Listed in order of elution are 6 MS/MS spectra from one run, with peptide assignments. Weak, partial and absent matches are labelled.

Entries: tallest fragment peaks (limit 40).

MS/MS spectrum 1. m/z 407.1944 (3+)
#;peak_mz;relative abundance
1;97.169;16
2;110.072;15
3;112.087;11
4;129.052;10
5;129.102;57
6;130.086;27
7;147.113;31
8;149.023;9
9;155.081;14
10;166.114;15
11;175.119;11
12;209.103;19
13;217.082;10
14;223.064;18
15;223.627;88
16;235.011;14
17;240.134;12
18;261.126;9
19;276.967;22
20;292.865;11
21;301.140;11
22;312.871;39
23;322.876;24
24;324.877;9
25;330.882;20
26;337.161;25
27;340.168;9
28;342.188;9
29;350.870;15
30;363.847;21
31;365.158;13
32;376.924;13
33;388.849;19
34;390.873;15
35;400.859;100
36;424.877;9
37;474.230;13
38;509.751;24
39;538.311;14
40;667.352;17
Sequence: unknown

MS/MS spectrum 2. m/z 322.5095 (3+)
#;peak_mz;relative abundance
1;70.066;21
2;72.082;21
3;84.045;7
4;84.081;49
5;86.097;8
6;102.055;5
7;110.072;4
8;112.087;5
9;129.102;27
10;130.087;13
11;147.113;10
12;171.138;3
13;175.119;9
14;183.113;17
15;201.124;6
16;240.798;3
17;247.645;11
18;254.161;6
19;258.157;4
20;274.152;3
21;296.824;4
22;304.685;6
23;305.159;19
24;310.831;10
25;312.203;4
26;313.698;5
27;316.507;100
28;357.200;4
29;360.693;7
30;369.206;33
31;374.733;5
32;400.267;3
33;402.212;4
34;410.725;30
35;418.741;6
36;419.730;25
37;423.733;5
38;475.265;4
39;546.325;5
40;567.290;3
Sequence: EVKDRYR
Confidence: 85%
Other possibilities: -
Fragment assignments: immonium V = 72.082, immonium E-H2O = 84.045, immonium K-NH3 = 84.081, a1 = 102.055, immonium R-NH3 = 112.087, y1 = 175.119, a2 = 201.124, y3^2 = 247.645, y4^2 = 305.159, precursor-H2O^3 = 316.507, y5-NH3^2 = 360.693, y5^2 = 369.206, y6^2 = 418.741

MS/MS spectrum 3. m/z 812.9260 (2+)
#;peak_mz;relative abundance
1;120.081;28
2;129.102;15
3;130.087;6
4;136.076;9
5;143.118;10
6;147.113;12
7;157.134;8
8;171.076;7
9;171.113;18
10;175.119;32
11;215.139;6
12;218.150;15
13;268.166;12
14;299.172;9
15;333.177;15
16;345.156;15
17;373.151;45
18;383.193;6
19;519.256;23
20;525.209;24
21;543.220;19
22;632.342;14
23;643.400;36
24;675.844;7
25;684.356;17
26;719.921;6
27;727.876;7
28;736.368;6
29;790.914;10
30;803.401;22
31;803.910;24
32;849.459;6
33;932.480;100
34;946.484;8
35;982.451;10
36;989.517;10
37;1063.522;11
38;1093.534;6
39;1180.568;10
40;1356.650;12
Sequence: LGSPTYTFDLAQRR
Confidence: 90%
Other possibilities: -
Fragment assignments: immonium F = 120.081, immonium Y = 136.076, a2 = 143.118, b2 = 171.113, y1 = 175.119, y5 = 643.400, y11-NH3^2 = 675.844, y11^2 = 684.356, y12^2 = 727.876, b9 = 982.451, y8-NH3 = 989.517

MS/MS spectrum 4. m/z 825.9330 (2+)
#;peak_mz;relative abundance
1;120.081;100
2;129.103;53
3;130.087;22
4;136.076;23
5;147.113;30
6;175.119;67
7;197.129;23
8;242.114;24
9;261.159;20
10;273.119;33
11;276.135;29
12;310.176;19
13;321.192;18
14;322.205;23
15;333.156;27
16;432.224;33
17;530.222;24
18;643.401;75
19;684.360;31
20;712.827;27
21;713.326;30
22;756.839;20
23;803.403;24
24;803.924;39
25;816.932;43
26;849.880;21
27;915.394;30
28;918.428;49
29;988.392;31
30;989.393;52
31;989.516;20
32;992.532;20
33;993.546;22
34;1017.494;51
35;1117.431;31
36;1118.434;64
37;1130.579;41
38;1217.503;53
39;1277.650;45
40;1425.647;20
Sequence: unassigned

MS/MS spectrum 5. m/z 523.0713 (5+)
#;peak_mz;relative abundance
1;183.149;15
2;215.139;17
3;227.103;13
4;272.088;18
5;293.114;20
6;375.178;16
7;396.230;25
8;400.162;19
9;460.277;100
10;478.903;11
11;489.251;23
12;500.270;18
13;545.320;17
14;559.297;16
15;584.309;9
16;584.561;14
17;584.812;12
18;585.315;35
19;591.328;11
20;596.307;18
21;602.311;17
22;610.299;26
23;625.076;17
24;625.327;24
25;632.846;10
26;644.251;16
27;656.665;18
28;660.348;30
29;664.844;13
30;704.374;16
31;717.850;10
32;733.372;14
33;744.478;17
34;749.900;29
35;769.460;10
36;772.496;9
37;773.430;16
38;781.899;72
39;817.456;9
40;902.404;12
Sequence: NYRPLYEIPHM[Oxidation]FDAREFLRK
Confidence: 90%
Other possibilities: -
Fragment assignments: y7^2 = 460.277, y11^3 = 489.251, y13^3 = 559.297, y9^2 = 591.328, y14^3 = 602.311, y10-CH4SO^2 = 632.846, internal-PHM[Oxidation]FD = 644.251, y15^3 = 656.665, y10^2 = 664.844, y11^2 = 733.372, y12-CH4SO^2 = 749.900, y12^2 = 781.899

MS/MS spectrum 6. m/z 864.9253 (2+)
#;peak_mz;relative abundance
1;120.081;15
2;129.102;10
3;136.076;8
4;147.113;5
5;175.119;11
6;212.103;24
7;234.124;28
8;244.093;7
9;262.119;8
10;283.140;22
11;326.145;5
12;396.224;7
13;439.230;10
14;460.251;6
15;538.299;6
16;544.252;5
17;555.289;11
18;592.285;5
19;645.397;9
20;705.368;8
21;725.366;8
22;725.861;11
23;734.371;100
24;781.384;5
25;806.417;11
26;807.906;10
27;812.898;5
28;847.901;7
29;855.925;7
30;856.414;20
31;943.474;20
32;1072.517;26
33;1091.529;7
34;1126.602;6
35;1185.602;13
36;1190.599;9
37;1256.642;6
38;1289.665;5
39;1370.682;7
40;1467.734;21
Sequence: no peptide assigned

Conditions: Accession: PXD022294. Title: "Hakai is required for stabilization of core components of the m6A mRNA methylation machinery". Derived from Drosophila melanogaster. The proteins had been digested by trypsin. The instrument in this experiment was Q Exactive Plus; ions were fragmented by HCD.